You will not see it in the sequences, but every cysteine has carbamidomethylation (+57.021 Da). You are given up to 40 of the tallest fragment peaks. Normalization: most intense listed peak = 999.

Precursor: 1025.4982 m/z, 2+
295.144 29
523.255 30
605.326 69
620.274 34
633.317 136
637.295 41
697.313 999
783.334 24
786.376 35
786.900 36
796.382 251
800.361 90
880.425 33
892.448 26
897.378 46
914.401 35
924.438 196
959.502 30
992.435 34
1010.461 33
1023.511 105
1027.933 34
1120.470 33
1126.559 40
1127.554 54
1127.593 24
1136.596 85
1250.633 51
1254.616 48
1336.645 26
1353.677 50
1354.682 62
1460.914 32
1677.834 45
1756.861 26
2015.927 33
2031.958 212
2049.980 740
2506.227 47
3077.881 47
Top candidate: FFIDNYNIVQVPM[Oxidation]MFR 50%; alternatively FFIDNYNIVQVPMM[Oxidation]FR 45%
The fragments leave the site open.
Peak assignments (first sequence):
697.313 y5
796.382 y6 +V
924.438 y7 +Q
1023.511 y8 +V
1136.596 y9 +I
1250.633 y10 +N
295.144 b2 +FF
523.255 b4 +ID
637.295 b5 +N
800.361 b6 +Y
914.401 b7 +N
1126.559 b9 +IV
1254.616 b10 +Q
1353.677 b11 +V
633.317 y5-CH4SO
620.274 b5-NH3
783.334 b6-NH3
897.378 b7-NH3
1010.461 b8-NH3
1336.645 b11-NH3
2049.980 p
1127.554 b9 M+1
1354.682 b11 M+1

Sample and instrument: Protease for the digest: trypsin. The peptides were measured on timsTOF Pro.